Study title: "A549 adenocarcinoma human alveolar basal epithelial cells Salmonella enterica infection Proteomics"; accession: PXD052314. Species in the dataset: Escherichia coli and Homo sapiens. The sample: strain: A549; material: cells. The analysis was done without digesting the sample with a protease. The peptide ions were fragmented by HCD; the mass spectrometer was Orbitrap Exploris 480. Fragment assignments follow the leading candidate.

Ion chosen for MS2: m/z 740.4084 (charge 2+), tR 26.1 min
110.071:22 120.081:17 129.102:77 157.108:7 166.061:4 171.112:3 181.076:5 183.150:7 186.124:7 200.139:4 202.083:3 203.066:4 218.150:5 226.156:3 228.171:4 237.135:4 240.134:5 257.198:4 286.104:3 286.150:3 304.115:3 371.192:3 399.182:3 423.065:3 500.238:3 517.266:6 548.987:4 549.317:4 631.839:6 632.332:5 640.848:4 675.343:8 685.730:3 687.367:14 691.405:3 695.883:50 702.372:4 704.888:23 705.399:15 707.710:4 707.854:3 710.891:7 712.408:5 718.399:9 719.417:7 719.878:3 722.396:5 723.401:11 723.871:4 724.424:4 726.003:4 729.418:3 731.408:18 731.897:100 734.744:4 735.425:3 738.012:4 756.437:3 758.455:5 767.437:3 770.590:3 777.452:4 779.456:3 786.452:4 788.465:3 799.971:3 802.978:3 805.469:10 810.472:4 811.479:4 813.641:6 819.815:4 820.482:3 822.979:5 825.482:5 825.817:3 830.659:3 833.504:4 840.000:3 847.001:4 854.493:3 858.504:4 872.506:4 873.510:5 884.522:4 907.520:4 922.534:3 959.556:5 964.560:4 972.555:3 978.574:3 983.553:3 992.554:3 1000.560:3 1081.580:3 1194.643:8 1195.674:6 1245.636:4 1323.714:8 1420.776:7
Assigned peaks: 218.150 y2, 805.469 y7, 1081.580 y9, 1323.714 y11, 286.150 b2, 675.343 b5, 517.266 b8++, 631.839 b10++, 695.883 b11++, 200.139 y2-H2O, 1245.636 b10-NH3, 687.367 b11-NH3++, 731.408 p-H2O++, 731.897 p-NH3++, 120.081 imm F
Possible peptides:
  RELFEMARTKKA (confident, 99%)
Mods: none
Elemental formula: C64H110N20O18S
Theoretical neutral mass: 1478.8028 Da
Error: -0.4 ppm
Cleavages seen: 7 of 11
Source protein: 26S proteasome regulatory subunit 7 (PSMC2, P35998)
Position in protein: 258-269
Protein's organism: Homo sapiens
Observed mass: 1478.802 Da